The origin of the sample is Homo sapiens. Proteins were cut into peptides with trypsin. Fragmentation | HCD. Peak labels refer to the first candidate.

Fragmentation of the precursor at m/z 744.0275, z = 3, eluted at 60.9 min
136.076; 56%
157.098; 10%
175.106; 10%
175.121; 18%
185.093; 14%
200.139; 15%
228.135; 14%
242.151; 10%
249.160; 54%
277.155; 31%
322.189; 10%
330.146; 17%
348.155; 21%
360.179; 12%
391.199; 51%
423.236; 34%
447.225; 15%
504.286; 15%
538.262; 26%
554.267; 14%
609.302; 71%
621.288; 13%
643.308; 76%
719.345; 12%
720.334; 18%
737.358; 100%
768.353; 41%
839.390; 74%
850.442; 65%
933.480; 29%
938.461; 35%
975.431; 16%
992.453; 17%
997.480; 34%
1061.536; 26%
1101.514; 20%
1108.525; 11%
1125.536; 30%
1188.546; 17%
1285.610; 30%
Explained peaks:
175.12  y1+ +R
322.19  y2+ +F
423.24  y3+ +T
538.26  y4+ +D
609.30  y5+ +A
737.36  y6+ +Q
850.44  y7+ +I
997.48  y8+ +M(ox)
1125.54  y9+ +Q
277.16  b2+ +YL
391.20  b3+ +N
504.29  b4+ +L
992.45  b8+
719.35  y6-H2O+
720.33  y6-NH3+
360.18  y6-H2O++
933.48  y8-CH4SO+
1061.54  y9-CH4SO+
1108.53  y9-NH3+
554.27  y9-H2O++
975.43  b8-NH3+
249.16  a2+
200.14  int. LN-CO
228.14  int. LN
242.15  int. IQ
136.08  Imm-Y
Peptide: YLNLMENNIQM(ox)IQADTFR (confidence 99%)
Calculated monoisotopic mass: 2229.0558 Da | Precursor mass error: +2.2 ppm | Intensity explained: 67% | From protein: Leucine-rich repeat-containing protein 4 (LRRC4, Q9HBW1) | Location: 79-96 | Organism: Homo sapiens | Neutral mass: 2229.061 Da